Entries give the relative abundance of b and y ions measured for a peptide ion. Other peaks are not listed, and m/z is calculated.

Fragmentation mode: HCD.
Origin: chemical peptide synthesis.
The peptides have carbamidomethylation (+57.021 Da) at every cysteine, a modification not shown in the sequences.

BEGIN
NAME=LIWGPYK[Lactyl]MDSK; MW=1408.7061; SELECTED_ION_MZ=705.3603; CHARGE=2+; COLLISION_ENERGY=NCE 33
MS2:
147.113,75 "y1"
227.175,31 "b2"
234.145,33 "y2"
349.172,8 "y3"
470.276,17 "b4"
470.726,40 "y7^2"
480.212,29 "y4"
499.237,6 "y8^2"
592.276,8 "y9^2"
680.328,31 "y5"
843.392,16 "y6"
940.444,62 "y7"
997.466,100 "y8"
1183.545,64 "y9"
END

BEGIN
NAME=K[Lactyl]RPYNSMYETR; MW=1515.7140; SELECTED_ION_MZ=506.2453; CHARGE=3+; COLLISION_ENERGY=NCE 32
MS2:
175.119,29 "y1"
179.116,1 "b2^2"
276.167,39 "y2"
284.640,7 "y4^2"
309.174,2 "b4^2"
350.160,1 "y5^2"
357.224,7 "b2"
366.195,17 "b5^2"
405.209,33 "y3"
409.711,13 "b6^2"
556.763,2 "b8^2"
568.273,100 "y4"
617.341,16 "b4"
699.313,30 "y5"
731.383,28 "b5"
786.345,19 "y6"
818.416,28 "b6"
900.388,2 "y7"
949.456,3 "b7"
END

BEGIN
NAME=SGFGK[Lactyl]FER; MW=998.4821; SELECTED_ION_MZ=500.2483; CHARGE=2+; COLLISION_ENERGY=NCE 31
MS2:
145.061,15 "b2"
175.119,22 "y1"
292.129,5 "b3"
304.162,9 "y2"
326.177,4 "y4^2"
349.151,3 "b4"
354.687,3 "y5^2"
428.222,20 "y6^2"
451.230,32 "y3"
456.732,1 "y7^2"
549.267,2 "b5"
651.346,21 "y4"
708.367,100 "y5"
825.378,1 "b7"
855.436,20 "y6"
912.457,6 "y7"
END